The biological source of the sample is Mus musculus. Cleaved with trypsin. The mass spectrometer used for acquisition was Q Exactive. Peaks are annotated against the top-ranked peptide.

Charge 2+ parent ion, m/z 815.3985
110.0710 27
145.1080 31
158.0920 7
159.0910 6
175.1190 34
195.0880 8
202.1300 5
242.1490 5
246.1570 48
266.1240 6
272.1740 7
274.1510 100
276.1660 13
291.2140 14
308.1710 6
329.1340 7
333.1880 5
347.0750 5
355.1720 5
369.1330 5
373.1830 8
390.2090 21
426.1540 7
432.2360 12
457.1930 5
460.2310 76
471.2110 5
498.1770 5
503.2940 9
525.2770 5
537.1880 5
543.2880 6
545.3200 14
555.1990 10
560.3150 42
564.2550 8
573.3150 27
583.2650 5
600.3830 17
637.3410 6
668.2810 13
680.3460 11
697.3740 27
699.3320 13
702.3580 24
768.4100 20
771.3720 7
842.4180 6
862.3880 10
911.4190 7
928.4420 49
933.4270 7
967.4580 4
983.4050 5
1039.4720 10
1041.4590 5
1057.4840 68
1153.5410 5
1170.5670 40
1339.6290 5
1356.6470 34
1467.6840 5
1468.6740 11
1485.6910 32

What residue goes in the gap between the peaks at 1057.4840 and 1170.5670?
With a residue mass of 113.0841, leucine or isoleucine (L/I) matches the gap of 113.0830.

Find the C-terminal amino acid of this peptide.
Residue: arginine (R).

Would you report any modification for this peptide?
Yes, report an iTRAQ 4-plex tag on the N-terminus and carbamidomethylation on C5.

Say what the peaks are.
175.1190 y1 +R, 276.1660 y2 +T, 333.1880 y3 +G, 390.2090 y4 +G, 503.2940 y5 +I, 560.3150 y6 +G, 697.3740 y7 +H, 768.4100 y8 +A, 928.4420 y9 +C[+57.0215], 1057.4840 y10 +E, 1170.5670 y11 +I, 1356.6470 y12 +W, 274.1510 b1 +[+144.1021]-E, 460.2310 b2 +W, 573.3150 b3 +I, 702.3580 b4 +E, 862.3880 b5 +C[+57.0215], 933.4270 b6 +A, 564.2550 b8^2 +HG, 158.0920 y1-17, 373.1830 y4-17, 543.2880 y6-17, 680.3460 y7-17, 911.4190 y9-17, 1039.4720 y10-18, 1153.5410 y11-17, 1339.6290 y12-17, 246.1570 a1, 432.2360 a2, 545.3200 a3, 195.0880 internal HG, 266.1240 internal AHG, 308.1710 internal HGI, 369.1330 internal C[+57.0215]AH, 426.1540 internal C[+57.0215]AHG, 498.1770 internal EC[+57.0215]AH, 110.0710 Imm-H, 159.0910 Imm-W, 145.1080 intact tag

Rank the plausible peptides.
{"[+144.1021]-EWIEC[+57.0215]AHGIGGTR": "very high, 99%"}